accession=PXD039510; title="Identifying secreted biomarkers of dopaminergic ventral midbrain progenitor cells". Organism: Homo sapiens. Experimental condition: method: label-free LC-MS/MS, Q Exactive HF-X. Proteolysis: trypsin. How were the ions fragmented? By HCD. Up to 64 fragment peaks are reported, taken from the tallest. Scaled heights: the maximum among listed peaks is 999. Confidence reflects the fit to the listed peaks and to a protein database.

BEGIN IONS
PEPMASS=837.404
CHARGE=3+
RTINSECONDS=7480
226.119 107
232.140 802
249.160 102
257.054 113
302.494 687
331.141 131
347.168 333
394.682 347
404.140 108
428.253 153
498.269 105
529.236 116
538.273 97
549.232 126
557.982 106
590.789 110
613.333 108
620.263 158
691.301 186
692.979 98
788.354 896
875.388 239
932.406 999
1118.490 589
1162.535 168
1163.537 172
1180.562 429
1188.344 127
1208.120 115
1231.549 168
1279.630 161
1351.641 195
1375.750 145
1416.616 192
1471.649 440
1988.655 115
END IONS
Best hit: VGGTLGQFYQEVLWGSPAASDDGR
Match probability: 0.99
PTMs: none
Formula: C111H164N30O37
Theoretical neutral mass: 2509.1874 Da
Intensity explained: 63%
Bonds covered: 13 of 23
Protein's organism: Homo sapiens
Neutral mass: 2509.190 Da
Specificity: one end was not made by the enzyme
Fragment matches: 232.140 [y_2]; 331.141 [int WGS]; 347.168 [y_3]; 394.682 [y_8^2]; 428.253 [b_5]; 549.232 [y_5]; 613.333 [b_7]; 620.263 [y_6]; 691.301 [y_7]; 788.354 [y_8]; 875.388 [y_9]; 932.406 [y_10]; 1118.490 [y_11]; 1163.537 [b_11-NH3]; 1180.562 [b_11]; 1279.630 [b_12]